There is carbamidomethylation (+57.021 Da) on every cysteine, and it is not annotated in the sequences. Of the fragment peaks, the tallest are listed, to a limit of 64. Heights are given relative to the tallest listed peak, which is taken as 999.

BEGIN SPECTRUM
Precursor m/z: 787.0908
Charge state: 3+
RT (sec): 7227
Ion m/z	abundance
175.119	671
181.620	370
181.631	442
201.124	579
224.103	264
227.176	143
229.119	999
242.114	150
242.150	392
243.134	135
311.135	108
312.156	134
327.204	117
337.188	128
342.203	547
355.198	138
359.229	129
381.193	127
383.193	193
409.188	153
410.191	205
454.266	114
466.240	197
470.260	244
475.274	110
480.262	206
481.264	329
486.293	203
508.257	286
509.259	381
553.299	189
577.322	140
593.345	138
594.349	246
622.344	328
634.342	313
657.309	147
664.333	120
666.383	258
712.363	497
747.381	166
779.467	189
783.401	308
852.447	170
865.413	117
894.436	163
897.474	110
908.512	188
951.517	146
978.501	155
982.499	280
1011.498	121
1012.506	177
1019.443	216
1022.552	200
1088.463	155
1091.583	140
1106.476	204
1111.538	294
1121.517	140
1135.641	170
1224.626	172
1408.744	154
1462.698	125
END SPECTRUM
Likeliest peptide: DLLQPDVAVALLEAQAGTGHIID
Probability correct: 99%
Other contenders: nothing close
Modified residues: none
Precursor mass error: +3.2 ppm
Measured neutral mass: 2358.251 Da
Stretches of unproven order: D1-L2, P5-A8, A14-Q15, G17-D23
Fragment ions: {"a2+": 201.124, "b2+": 229.119, "internal AVA": 242.150, "internal PDV": 312.156, "b3+": 342.203, "internal PDVA": 383.193, "b4+": 470.260, "internal PDVAVA": 553.299, "b6-H2O+": 664.333, "y7+": 712.363, "y8+": 783.401, "b8+": 852.447, "y9-NH3+": 894.436, "b9+": 951.517, "y10+": 982.499, "b10+": 1022.552, "y11+": 1111.538, "b11+": 1135.641, "y12+": 1224.626, "y14+": 1408.744}

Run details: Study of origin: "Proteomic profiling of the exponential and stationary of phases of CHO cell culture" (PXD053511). The sample was taken from Cricetulus griseus. The sample: strain: CHO-K1GS (non-antibody producing); material: cell pellet; medium: CD FortiCHO with 4 mM L-glutamine; treatment: cycloheximide before harvest; dose: 100 µg/ml for 5 min; time: 96 h (exponential phase). Digestion was done with trypsin. Spectra were recorded on Orbitrap Eclipse using HCD fragmentation.